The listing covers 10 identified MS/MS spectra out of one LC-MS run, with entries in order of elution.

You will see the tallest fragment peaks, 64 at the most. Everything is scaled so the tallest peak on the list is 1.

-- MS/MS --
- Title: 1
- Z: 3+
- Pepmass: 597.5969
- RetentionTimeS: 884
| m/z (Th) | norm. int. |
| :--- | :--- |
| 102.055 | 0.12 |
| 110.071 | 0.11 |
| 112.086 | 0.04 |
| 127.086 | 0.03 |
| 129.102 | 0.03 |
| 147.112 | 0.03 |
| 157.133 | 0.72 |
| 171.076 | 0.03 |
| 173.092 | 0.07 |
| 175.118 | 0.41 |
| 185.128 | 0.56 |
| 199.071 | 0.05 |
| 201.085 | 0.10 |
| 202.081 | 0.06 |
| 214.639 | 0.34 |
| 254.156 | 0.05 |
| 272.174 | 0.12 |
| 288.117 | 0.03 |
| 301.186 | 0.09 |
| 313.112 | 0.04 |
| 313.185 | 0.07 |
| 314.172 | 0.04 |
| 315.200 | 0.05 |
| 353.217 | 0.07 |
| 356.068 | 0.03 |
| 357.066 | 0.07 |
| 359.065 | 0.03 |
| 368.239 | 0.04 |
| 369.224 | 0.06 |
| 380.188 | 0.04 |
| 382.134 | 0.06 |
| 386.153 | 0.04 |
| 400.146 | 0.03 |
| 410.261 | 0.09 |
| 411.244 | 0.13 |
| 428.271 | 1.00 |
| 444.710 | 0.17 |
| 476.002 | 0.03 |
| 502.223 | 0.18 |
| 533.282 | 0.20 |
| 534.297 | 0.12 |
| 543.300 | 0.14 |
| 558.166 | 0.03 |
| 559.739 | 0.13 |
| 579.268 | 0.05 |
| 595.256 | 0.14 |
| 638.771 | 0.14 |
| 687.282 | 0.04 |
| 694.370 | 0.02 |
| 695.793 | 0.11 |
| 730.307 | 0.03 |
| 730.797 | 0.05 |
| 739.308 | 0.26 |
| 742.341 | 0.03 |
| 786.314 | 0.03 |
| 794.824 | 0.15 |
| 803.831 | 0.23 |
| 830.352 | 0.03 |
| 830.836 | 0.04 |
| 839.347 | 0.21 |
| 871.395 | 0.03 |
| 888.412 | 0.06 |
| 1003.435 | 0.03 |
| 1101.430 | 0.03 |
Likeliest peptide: LAESNSADDETDDPRR
Conf.: 0.99
Lower-ranked matches: none close
Modifications: none
Backbone bonds with an ion: 13 of 15
Explained peaks: 102.055 is E immonium | 112.086 is R-NH3 immonium | 157.133 is a2 | 173.092 is int. AE-CO | 175.118 is y1 | 185.128 is b2 | 201.085 is int. AE | 202.081 is int. SN | 214.639 is y3(2+) | 288.117 is int. AES | 314.172 is b3 | 380.188 is y6(2+) | 410.261 is y3-H2O | 411.244 is y3-NH3 | 428.271 is y3 | 444.710 is y7(2+) | 502.223 is y8(2+) | 543.300 is y4 | 559.739 is y9(2+) | 595.256 is y10(2+) | 638.771 is y11(2+) | 687.282 is y12-NH3(2+) | 695.793 is y12(2+) | 730.307 is y13-H2O(2+) | 730.797 is y13-NH3(2+) | 739.308 is y13(2+) | 742.341 is y6-NH3 | 794.824 is y14-H2O(2+) | 803.831 is y14(2+) | 830.836 is y15-NH3(2+) | 839.347 is y15(2+) | 871.395 is y7-NH3 | 888.412 is y7 | 1003.435 is y8 | 1101.430 is y9-NH3

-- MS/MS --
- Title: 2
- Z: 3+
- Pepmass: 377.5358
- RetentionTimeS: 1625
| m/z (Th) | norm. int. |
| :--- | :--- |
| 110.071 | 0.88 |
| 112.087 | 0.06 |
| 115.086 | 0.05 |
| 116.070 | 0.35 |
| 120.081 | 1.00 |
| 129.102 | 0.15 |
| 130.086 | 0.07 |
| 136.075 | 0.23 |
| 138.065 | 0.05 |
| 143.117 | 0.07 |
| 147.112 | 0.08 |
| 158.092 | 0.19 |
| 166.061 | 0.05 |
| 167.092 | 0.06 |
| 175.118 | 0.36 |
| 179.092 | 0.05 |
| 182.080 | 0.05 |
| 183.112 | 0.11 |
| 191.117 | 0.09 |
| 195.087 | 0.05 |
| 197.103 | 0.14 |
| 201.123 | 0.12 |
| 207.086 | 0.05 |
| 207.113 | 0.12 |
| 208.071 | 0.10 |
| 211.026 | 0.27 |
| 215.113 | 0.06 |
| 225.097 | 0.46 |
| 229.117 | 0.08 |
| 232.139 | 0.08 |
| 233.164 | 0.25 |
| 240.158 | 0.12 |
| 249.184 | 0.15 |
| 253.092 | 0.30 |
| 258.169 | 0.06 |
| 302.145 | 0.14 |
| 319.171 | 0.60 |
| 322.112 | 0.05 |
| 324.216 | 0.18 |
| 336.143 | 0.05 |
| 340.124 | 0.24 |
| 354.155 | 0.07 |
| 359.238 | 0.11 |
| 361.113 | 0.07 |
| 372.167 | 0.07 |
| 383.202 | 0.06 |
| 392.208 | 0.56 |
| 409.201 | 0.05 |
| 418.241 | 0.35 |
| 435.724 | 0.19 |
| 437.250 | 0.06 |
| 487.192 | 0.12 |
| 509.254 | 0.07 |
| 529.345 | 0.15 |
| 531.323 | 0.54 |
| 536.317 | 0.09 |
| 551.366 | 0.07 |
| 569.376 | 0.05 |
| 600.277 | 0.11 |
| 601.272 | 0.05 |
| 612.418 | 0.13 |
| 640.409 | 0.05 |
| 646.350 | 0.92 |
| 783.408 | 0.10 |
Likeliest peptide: LFSHDLVSGR
Conf.: 0.99
Lower-ranked matches: none close
Modifications: none
Backbone bonds with an ion: 9 of 9
Explained peaks: 110.071 is H immonium | 112.087 is R-NH3 immonium | 120.081 is F immonium | 158.092 is y1-NH3 | 175.118 is y1 | 197.103 is int. SH-CO | 201.123 is int. DL-CO | 207.086 is int. SH-H2O | 215.113 is y2-NH3 | 225.097 is int. SH | 229.117 is int. DL | 232.139 is y2 | 233.164 is a2 | 253.092 is int. HD | 302.145 is y3-NH3 | 319.171 is y3 | 322.112 is int. SHD-H2O | 340.124 is int. SHD | 354.155 is int. FSH-H2O | 372.167 is int. FSH | 383.202 is y7-H2O(2+) | 392.208 is y7(2+) | 418.241 is y4 | 435.724 is y8(2+) | 487.192 is int. FSHD | 509.254 is y9(2+) | 531.323 is y5 | 600.277 is b5 | 646.350 is y6 | 783.408 is y7

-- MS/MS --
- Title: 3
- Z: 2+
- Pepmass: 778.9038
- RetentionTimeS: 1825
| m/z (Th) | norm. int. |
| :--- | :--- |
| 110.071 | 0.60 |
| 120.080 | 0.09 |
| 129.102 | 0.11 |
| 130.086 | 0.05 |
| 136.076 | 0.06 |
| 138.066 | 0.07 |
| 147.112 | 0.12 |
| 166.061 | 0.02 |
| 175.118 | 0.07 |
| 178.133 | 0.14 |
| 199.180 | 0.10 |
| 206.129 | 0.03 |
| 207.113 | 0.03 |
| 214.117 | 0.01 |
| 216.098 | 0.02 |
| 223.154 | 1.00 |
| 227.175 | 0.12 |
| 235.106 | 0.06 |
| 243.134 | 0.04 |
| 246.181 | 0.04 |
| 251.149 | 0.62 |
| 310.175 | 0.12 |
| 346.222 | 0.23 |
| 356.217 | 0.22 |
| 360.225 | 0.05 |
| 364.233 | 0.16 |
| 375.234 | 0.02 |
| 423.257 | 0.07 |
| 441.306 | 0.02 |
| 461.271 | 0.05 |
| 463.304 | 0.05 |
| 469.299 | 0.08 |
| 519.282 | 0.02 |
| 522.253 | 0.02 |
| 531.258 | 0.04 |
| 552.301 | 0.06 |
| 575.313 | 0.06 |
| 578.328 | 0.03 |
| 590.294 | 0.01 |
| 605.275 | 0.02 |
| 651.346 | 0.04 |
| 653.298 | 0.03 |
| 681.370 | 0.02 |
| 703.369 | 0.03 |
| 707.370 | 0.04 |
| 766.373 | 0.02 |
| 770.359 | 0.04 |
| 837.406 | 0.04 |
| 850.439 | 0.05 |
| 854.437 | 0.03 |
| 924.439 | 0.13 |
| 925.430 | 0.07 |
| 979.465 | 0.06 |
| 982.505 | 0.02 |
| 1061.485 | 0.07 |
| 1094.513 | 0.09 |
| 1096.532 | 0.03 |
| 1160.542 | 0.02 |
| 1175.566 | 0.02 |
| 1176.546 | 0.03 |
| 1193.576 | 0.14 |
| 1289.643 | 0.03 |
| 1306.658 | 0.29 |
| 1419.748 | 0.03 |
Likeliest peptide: HIIVDEFQNTNVK
Conf.: 0.99
Lower-ranked matches: none close
Modifications: none
Backbone bonds with an ion: 12 of 12
Explained peaks: 110.071 is H immonium | 120.080 is F immonium | 129.102 is y1-H2O | 130.086 is y1-NH3 | 147.112 is y1 | 199.180 is int. II-CO | 214.117 is int. NV | 216.098 is int. NT | 223.154 is a2 | 227.175 is int. II | 246.181 is y2 | 251.149 is b2 | 346.222 is b3-H2O | 360.225 is y3 | 364.233 is b3 | 461.271 is y4 | 463.304 is b4 | 575.313 is y5 | 578.328 is b5 | 590.294 is b10-H2O(2+) | 703.369 is y6 | 707.370 is b6 | 850.439 is y7 | 854.437 is b7 | 982.505 is b8 | 1094.513 is y9 | 1096.532 is b9 | 1175.566 is y10-H2O | 1176.546 is y10-NH3 | 1193.576 is y10 | 1289.643 is y11-NH3 | 1306.658 is y11 | 1419.748 is y12

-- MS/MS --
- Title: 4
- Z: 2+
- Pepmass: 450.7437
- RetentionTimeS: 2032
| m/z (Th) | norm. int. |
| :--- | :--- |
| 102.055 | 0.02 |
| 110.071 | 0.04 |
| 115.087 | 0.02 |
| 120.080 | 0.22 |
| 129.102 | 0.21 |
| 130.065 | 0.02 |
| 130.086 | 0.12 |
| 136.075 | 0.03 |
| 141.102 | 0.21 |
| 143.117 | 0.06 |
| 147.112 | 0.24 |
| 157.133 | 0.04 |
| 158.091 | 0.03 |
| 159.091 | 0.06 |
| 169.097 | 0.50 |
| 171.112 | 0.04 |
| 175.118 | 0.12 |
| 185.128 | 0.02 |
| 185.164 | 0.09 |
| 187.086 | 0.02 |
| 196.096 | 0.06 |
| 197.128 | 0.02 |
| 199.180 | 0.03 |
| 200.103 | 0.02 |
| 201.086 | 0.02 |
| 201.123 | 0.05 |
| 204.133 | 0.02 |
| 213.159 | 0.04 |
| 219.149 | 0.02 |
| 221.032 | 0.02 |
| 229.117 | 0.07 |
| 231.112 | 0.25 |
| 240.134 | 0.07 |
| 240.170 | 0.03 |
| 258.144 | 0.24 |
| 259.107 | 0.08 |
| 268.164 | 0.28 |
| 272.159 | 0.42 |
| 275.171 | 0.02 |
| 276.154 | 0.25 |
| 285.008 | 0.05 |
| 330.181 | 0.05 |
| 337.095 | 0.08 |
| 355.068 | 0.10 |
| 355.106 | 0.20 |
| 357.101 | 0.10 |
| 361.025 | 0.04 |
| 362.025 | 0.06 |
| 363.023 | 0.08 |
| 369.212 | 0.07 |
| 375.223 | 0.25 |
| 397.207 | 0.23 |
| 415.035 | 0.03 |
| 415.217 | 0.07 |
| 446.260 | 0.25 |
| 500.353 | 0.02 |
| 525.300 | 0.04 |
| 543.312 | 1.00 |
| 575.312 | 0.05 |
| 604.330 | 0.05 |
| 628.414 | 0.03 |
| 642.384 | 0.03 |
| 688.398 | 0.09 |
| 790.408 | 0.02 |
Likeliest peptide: [Gln->pyro-Glu]-QFVPAVEK
Conf.: 0.99
Lower-ranked matches: none close
Modifications: cyclisation to pyroglutamate on the N-terminus
Backbone bonds with an ion: 6 of 7
Explained peaks: 102.055 is E immonium | 120.080 is F immonium | 129.102 is y1-H2O | 130.086 is y1-NH3 | 141.102 is int. PA-CO | 143.117 is int. AV-CO | 147.112 is y1 | 169.097 is int. PA | 171.112 is int. AV | 197.128 is int. VP | 201.123 is int. VE-CO | 229.117 is int. VE | 231.112 is a2 | 258.144 is y2-H2O | 259.107 is b2 | 268.164 is int. VPA | 272.159 is y5(2+) | 276.154 is y2 | 330.181 is a3 | 375.223 is y3 | 397.207 is int. PAVE | 446.260 is y4 | 525.300 is y5-H2O | 543.312 is y5 | 642.384 is y6

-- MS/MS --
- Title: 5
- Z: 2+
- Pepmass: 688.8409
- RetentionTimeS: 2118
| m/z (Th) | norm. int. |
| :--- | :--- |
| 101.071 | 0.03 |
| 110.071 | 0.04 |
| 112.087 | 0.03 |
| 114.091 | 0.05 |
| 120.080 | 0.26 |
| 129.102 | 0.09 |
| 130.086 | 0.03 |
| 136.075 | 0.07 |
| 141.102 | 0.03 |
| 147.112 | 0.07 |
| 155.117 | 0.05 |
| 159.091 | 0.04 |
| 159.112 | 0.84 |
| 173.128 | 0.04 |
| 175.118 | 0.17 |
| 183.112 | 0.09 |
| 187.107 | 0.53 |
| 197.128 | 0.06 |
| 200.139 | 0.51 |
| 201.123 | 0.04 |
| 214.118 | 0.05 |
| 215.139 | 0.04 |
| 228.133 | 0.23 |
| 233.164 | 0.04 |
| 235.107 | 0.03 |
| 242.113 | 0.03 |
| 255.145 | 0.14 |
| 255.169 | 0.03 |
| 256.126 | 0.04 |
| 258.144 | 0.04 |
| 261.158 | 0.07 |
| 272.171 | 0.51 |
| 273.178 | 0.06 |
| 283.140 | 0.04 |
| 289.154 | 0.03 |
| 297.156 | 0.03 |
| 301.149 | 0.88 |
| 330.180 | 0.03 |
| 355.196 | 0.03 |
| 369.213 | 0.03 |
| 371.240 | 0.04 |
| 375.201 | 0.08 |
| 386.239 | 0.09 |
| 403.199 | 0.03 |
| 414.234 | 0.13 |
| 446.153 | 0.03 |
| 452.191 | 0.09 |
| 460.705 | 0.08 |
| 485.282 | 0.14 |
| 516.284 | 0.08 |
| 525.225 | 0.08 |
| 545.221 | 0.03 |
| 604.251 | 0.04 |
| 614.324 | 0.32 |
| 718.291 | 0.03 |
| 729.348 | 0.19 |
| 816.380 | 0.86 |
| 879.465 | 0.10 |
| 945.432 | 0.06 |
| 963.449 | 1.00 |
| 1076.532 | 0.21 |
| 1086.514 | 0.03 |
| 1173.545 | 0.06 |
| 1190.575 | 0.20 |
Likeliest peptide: SVNLFSDENVPR
Conf.: 0.99
Lower-ranked matches: none close
Modifications: none
Backbone bonds with an ion: 10 of 11
Explained peaks: 112.087 is R-NH3 immonium | 120.080 is F immonium | 159.112 is a2 | 175.118 is y1 | 187.107 is b2 | 197.128 is int. VP | 200.139 is int. NL-CO | 214.118 is int. VN | 228.133 is int. NL | 233.164 is int. LF-CO | 235.107 is int. FS | 255.145 is y2-NH3 | 261.158 is int. LF | 272.171 is y2 | 283.140 is b3-H2O | 301.149 is b3 | 371.240 is y3 | 375.201 is int. NLF | 386.239 is a4 | 414.234 is b4 | 446.153 is int. SDEN | 485.282 is y4 | 614.324 is y5 | 729.348 is y6 | 816.380 is y7 | 945.432 is y8-H2O | 963.449 is y8 | 1076.532 is y9 | 1173.545 is y10-NH3 | 1190.575 is y10

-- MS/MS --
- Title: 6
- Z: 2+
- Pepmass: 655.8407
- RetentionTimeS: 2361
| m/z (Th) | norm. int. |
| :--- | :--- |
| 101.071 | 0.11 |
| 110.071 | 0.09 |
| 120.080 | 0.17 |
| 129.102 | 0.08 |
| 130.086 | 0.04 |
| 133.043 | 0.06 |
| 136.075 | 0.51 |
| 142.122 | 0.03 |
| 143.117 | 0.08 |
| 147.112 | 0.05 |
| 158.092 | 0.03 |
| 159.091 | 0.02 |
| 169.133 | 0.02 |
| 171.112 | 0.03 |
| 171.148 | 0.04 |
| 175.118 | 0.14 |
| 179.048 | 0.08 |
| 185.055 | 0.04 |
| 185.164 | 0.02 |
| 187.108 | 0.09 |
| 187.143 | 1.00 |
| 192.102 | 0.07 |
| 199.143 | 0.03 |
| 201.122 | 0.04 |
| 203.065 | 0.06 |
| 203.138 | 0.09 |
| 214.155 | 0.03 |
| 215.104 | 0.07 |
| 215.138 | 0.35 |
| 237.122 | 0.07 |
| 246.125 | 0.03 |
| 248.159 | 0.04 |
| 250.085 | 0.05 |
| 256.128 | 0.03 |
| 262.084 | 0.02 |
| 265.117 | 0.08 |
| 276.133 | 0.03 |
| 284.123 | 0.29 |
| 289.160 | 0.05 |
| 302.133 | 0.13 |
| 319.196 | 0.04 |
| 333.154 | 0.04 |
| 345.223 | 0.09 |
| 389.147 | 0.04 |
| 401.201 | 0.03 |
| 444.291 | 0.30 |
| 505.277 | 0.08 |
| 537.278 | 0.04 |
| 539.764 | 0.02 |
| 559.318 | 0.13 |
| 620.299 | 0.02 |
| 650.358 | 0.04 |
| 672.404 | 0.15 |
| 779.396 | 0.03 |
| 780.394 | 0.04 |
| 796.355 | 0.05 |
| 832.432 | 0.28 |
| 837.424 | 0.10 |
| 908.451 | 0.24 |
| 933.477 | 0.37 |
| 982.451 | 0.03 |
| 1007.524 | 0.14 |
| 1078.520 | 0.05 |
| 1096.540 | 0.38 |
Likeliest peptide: TLYTC[Carbamidomethyl]LDVGLR
Conf.: 0.99
Lower-ranked matches: none close
Modifications: carbamidomethylation on C5
Backbone bonds with an ion: 8 of 10
Explained peaks: 133.043 is C(cam) immonium | 136.075 is Y immonium | 143.117 is int. GL-CO | 158.092 is y1-NH3 | 171.112 is int. GL | 175.118 is y1 | 187.143 is a2 | 215.138 is b2 | 237.122 is int. YT-CO | 262.084 is int. TC[Carbamidomethyl] | 265.117 is int. YT | 345.223 is y3 | 389.147 is int. C[Carbamidomethyl]LD | 444.291 is y4 | 539.764 is y9-H2O(2+) | 559.318 is y5 | 672.404 is y6 | 832.432 is y7 | 933.477 is y8 | 1096.540 is y9

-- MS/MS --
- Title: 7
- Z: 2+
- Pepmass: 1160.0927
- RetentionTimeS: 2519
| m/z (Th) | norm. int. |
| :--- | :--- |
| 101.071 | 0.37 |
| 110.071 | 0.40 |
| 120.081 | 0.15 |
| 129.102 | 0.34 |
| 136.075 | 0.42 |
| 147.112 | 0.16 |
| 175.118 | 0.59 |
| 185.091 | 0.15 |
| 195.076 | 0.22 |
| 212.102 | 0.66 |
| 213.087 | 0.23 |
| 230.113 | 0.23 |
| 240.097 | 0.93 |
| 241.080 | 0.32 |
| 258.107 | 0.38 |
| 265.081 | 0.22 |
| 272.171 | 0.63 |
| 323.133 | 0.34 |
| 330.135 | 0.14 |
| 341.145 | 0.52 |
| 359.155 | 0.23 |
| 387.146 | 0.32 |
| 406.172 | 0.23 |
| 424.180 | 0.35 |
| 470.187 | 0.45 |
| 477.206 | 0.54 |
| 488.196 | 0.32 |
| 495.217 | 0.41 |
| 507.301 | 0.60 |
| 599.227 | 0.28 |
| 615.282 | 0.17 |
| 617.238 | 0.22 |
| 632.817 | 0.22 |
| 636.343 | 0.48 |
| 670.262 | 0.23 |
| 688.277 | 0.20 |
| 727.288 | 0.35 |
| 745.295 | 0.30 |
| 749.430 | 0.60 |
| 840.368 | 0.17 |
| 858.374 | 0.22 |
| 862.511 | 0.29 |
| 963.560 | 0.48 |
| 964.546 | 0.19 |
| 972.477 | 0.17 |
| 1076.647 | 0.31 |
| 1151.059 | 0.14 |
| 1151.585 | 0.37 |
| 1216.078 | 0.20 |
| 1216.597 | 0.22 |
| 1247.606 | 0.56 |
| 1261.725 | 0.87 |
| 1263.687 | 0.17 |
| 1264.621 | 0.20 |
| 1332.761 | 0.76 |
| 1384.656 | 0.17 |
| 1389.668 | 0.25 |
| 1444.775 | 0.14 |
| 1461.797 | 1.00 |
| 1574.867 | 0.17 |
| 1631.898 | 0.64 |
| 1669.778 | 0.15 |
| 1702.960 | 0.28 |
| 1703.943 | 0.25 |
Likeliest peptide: ETQEEAGIEAGQLTIIEGFKR
Conf.: 0.98
Lower-ranked matches: none close
Modifications: none
Backbone bonds with an ion: 15 of 20
Explained peaks: 101.071 is Q immonium | 120.081 is F immonium | 175.118 is y1 | 212.102 is int. TQ-H2O | 213.087 is b2-H2O | 230.113 is int. TQ | 240.097 is int. QE-H2O | 258.107 is int. QE | 341.145 is b3-H2O | 359.155 is b3 | 387.146 is int. QEE | 470.187 is b4-H2O | 488.196 is b4 | 507.301 is y4 | 599.227 is b5-H2O | 617.238 is b5 | 636.343 is y5 | 670.262 is b6-H2O | 688.277 is b6 | 727.288 is b7-H2O | 745.295 is b7 | 749.430 is y6 | 840.368 is b8-H2O | 858.374 is b8 | 862.511 is y7 | 963.560 is y8 | 1076.647 is y9 | 1151.585 is prec-NH3(2+) | 1261.725 is y11 | 1332.761 is y12 | 1444.775 is y13-NH3 | 1461.797 is y13 | 1574.867 is y14 | 1631.898 is y15 | 1702.960 is y16

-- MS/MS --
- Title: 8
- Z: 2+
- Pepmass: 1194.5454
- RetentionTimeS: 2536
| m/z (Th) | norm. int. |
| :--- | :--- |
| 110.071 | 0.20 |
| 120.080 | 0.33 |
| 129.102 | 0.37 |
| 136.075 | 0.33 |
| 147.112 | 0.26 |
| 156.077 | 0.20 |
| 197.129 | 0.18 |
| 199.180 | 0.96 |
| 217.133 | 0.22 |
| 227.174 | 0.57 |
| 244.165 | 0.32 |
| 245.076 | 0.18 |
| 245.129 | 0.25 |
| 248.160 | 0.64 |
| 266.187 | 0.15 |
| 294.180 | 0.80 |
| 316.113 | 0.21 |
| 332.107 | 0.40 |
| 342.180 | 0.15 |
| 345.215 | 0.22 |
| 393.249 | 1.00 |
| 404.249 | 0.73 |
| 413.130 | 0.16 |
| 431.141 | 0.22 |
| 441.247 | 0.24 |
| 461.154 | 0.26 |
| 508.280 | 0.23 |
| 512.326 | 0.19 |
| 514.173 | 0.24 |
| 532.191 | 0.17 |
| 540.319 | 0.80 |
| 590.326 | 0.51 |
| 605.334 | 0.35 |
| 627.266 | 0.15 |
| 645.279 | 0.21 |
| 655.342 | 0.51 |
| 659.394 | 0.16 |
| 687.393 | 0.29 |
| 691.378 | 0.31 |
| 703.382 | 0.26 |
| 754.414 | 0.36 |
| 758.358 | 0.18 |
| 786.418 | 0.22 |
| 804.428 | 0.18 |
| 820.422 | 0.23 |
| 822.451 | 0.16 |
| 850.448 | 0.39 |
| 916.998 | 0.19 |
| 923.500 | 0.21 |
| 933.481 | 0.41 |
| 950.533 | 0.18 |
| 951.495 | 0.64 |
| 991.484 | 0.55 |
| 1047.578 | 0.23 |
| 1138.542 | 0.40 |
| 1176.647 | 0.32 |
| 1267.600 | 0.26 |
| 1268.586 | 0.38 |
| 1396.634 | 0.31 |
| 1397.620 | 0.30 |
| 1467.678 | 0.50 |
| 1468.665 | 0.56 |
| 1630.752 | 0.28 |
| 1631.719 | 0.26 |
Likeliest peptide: LITN[Deamidated]DEAYAEEFGNETWGVTK
Conf.: 0.99
Lower-ranked matches: none close
Modifications: deamidation on N4
Backbone bonds with an ion: 13 of 20
Explained peaks: 120.080 is F immonium | 129.102 is y1-H2O | 136.075 is Y immonium | 147.112 is y1 | 199.180 is a2 | 227.174 is b2 | 248.160 is y2 | 316.113 is int. DEA | 332.107 is int. TN[Deamidated]D | 404.249 is y4 | 431.141 is int. N[Deamidated]DEA | 461.154 is int. TN[Deamidated]DE | 590.326 is y5 | 691.378 is y6 | 758.358 is b7 | 820.422 is y7 | 991.484 is y9 | 1138.542 is y10 | 1267.600 is y11 | 1396.634 is y12 | 1397.620 is b12 | 1467.678 is y13 | 1630.752 is y14

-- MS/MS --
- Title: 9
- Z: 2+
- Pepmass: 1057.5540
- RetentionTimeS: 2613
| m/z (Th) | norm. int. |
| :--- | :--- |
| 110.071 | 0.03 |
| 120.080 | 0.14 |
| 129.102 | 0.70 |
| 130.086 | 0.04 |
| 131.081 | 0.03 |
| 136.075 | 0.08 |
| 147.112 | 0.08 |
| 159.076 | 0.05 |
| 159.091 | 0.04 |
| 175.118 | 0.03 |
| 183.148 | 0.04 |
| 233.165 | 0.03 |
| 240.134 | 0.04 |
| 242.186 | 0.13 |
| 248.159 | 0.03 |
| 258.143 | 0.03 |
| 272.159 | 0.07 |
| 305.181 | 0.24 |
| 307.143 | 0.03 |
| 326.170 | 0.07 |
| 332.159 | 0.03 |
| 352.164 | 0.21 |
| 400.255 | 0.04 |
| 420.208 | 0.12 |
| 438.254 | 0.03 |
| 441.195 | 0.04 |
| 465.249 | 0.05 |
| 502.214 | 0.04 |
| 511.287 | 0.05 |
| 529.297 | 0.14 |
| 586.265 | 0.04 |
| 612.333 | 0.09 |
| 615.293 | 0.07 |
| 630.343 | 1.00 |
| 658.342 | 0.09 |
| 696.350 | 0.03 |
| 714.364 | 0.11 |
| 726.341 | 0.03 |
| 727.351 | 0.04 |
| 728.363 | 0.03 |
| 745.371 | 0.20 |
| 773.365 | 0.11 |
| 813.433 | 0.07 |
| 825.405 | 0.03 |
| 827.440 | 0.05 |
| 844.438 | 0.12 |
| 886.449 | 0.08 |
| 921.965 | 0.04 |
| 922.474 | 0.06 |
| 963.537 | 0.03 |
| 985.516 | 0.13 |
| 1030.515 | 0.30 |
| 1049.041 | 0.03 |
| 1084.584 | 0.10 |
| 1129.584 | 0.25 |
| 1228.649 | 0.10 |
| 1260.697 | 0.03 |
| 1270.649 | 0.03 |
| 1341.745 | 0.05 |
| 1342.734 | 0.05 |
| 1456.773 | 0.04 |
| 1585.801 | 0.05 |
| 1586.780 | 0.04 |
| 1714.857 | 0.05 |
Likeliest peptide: SAIKEEDLVVWVDPLDGTK
Conf.: 0.99
Lower-ranked matches: none close
Modifications: none
Backbone bonds with an ion: 16 of 18
Explained peaks: 129.102 is y1-H2O | 130.086 is y1-NH3 | 131.081 is a2 | 147.112 is y1 | 159.076 is b2 | 159.091 is W immonium | 240.134 is int. KE-H2O | 242.186 is int. IK | 248.159 is y2 | 258.143 is int. KE | 272.159 is b3 | 305.181 is y3 | 326.170 is int. DPL | 400.255 is b4 | 420.208 is y4 | 441.195 is int. DPLD | 502.214 is int. KEED | 511.287 is b5-H2O | 529.297 is b5 | 612.333 is y6-H2O | 630.343 is y6 | 658.342 is b6 | 727.351 is y7-H2O | 745.371 is y7 | 773.365 is b7 | 844.438 is y8 | 886.449 is b8 | 921.965 is y16(2+) | 922.474 is y16(2+) M+1 | 985.516 is b9 | 1030.515 is y9 | 1049.041 is prec-NH3(2+) | 1084.584 is b10 | 1129.584 is y10 | 1228.649 is y11 | 1270.649 is b11 | 1341.745 is y12 | 1456.773 is y13 | 1585.801 is y14 | 1714.857 is y15

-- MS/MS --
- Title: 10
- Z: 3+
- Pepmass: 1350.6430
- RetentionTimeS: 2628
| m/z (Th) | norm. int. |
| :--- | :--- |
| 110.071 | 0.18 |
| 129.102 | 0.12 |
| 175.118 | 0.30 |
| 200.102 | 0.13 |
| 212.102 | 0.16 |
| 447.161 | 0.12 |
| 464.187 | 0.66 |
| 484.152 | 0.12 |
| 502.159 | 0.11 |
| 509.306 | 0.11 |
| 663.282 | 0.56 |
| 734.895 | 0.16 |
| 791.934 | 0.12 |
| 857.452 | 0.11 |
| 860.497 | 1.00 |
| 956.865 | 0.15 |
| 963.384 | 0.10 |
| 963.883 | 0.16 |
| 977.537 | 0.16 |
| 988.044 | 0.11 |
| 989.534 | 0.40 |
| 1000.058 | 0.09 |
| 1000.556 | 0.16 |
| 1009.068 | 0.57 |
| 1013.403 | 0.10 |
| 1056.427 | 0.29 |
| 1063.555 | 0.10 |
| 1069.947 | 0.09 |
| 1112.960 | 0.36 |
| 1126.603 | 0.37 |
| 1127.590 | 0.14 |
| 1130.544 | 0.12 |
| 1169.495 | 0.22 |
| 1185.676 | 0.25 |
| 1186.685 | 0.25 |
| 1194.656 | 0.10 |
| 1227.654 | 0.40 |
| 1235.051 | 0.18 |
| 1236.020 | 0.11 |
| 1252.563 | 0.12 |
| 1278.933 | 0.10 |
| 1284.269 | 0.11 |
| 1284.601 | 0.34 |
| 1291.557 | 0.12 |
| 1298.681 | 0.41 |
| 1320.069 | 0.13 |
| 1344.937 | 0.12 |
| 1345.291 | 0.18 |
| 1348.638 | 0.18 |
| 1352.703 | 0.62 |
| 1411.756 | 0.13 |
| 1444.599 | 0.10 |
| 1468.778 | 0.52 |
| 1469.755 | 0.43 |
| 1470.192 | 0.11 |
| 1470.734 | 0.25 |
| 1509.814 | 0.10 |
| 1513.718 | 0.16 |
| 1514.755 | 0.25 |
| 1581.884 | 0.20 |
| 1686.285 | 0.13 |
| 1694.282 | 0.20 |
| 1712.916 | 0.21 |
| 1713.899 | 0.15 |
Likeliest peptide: AQPNHDPNTHHC[Carbamidomethyl]LC[Carbamidomethyl]GADADLIMLGLATHEPNFTIIR
Conf.: 0.90
Lower-ranked matches: none close
Modifications: carbamidomethylation on C12 and carbamidomethylation on C14
Backbone bonds with an ion: 15 of 35
Explained peaks: 110.071 is H immonium | 175.118 is y1 | 200.102 is b2 | 212.102 is int. PN | 464.187 is int. PNHD | 663.282 is b6 | 734.895 is y13(2+) | 860.497 is y7 | 963.384 is b17(2+) | 963.883 is b17(2+) M+1 | 989.534 is y8 | 1056.427 is b19(2+) | 1112.960 is b20(2+) | 1126.603 is y9 | 1169.495 is b21(2+) | 1227.654 is y10 | 1235.051 is b22(2+) | 1284.269 is y34(3+) | 1284.601 is y34(3+) M+1 | 1291.557 is b23(2+) | 1298.681 is y11 | 1320.069 is b24(2+) | 1411.756 is y12 | 1468.778 is y13 | 1581.884 is y14 | 1712.916 is y15

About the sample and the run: The sample analysed here came from Homo sapiens. Experimental condition: run type: fraction series; strain: HCCLM3; material: cells; health: hepatocellular carcinoma; method: Q Exactive, data-dependent LC-MS/MS. Fragmentation type: HCD.